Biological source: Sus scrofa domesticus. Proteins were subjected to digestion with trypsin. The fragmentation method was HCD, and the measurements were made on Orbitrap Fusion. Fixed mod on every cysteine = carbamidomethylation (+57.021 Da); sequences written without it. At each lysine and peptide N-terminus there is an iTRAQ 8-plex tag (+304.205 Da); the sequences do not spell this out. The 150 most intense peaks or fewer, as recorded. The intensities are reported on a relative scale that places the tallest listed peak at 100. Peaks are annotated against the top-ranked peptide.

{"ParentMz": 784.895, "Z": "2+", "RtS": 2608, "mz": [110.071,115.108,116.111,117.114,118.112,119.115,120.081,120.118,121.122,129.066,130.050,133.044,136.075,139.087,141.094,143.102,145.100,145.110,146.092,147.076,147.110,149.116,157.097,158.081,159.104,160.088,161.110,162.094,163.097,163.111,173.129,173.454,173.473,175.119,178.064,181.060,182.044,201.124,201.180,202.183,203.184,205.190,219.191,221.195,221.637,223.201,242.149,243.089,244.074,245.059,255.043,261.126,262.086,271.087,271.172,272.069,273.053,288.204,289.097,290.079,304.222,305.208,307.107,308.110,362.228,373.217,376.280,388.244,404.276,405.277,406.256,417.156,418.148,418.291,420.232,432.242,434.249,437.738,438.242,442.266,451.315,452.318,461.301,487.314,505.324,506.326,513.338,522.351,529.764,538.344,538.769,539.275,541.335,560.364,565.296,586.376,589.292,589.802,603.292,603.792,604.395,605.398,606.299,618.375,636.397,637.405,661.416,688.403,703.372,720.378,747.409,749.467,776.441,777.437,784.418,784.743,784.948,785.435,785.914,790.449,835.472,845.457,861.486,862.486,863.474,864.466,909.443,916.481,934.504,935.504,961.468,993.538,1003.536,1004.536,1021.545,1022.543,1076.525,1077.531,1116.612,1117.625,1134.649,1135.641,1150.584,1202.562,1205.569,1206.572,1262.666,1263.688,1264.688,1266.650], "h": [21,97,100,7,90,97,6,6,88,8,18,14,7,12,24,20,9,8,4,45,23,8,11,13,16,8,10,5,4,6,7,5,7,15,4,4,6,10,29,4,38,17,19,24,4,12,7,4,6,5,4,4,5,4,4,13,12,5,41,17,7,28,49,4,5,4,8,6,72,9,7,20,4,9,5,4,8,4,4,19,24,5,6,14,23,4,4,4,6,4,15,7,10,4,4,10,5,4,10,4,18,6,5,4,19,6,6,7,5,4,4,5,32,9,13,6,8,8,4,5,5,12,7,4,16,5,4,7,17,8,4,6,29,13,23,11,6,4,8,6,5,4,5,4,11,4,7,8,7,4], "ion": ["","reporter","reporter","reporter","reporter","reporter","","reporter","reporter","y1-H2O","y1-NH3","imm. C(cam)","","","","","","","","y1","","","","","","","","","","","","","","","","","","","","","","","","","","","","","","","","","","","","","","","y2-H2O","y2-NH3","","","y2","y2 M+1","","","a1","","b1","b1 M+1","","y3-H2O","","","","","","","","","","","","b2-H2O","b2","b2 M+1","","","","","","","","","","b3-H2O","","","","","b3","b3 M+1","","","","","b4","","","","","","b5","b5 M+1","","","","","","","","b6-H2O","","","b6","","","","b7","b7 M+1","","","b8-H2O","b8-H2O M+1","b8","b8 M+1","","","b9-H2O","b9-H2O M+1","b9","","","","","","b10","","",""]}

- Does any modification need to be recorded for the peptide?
  No, none.

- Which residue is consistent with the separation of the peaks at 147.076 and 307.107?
  That is a gap of 160.031, so it matches cysteine (C) with carbamidomethylation (residue mass 160.031).

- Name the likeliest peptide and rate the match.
  VTVGDSASLQCQ (0.99)